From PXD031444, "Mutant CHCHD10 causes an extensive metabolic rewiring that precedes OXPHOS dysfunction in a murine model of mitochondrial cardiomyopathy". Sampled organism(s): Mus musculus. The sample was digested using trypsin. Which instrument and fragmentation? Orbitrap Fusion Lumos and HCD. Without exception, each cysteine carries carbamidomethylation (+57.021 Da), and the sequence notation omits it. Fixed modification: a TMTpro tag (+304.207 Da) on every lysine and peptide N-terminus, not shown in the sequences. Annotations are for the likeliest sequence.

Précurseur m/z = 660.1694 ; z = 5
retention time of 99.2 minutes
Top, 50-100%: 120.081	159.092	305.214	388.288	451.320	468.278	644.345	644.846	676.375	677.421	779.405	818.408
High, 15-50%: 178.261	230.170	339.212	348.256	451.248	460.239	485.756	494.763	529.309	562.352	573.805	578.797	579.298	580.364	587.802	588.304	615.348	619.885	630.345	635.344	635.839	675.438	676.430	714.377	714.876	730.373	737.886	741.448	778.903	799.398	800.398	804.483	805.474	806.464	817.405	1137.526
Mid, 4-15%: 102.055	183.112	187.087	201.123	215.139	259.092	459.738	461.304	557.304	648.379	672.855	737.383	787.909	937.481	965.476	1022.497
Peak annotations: y1 +K at 451.320, y2 +E at 580.364, y3 +P at 677.421, y3^2+ at 339.212, y4 +E at 806.464, y5^2+ +K at 619.885, y6^2+ +L at 676.430, y8^2+ +EE at 805.474, b2 +SH at 529.309, b3 +F at 676.375, b5^2+ +PQ at 451.248, b6^2+ +S at 494.763, b7^2+ +W at 587.802, b8^2+ +L at 644.345, b9^2+ +W at 737.383, b10^2+ +T at 787.909, y2-H2O at 562.352, b6-H2O^2+ at 485.756, b7-H2O^2+ at 578.797, b8-H2O^2+ at 635.344, b10-H2O^2+ at 778.903, a3 at 648.379, internal TI at 215.139, internal EE at 259.092, internal ELK at 675.438, internal EELK at 804.483, imm(E) at 102.055, imm(F) at 120.081, imm(W) at 159.092, intact tag at 305.214, b7-H2O^2+ 13C at 579.298, b7^2+ 13C at 588.304, b8^2+ 13C at 644.846, b9^2+ 13C at 737.886, b10-H2O^2+ 13C at 779.405
Peptide call: SHFPQSWLWTIEELKEPEK
Estimated probability: 99%
Lower-ranked matches: n/a
Modifications: only the fixed ones; Error: +1.3 ppm; Explained intensity: 63%; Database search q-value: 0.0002; Source protein: Complement C3 (C3, P01027); Location: 765-783; Taxon: Mus musculus